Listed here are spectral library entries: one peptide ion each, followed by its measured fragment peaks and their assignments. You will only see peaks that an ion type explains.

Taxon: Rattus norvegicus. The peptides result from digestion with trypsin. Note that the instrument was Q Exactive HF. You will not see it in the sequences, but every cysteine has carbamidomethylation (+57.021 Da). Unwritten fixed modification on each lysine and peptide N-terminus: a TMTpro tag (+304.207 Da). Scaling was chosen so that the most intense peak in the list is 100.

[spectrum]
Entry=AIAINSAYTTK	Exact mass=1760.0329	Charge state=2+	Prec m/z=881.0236
mass/charge;rel. int.;ion
136.076;3;immonium Y
305.214;11;intact tag
348.256;8;a(1)
376.252;31;b(1)
451.320;18;y(1)
461.341;4;a(2)
489.335;28;b(2)
532.378;2;a(3)
552.368;15;y(2)
560.373;38;b(3)
645.462;4;a(4)
653.415;21;y(3)
673.457;21;b(4)
759.504;2;a(5)
787.499;14;b(5)
816.478;19;y(4)
846.536;2;a(6)
856.519;2;b(6)-H2O
872.018;4;parent-H2O 2+
874.531;12;b(6)
887.514;11;y(5)
917.574;3;a(7)
927.558;6;b(7)-H2O
945.569;17;b(7)
974.547;13;y(6)
1071.565;2;y(7)-NH3
1080.635;3;a(8)
1088.591;23;y(7)
1108.632;15;b(8)
1191.670;2;b(9)-H2O
1201.676;11;y(8)
1209.683;7;b(9)
1272.714;15;y(9)
1292.715;2;b(10)-H2O
1310.727;4;b(10)
1385.797;8;y(10)
1761.039;100;parent
Estimated confidence: 0.99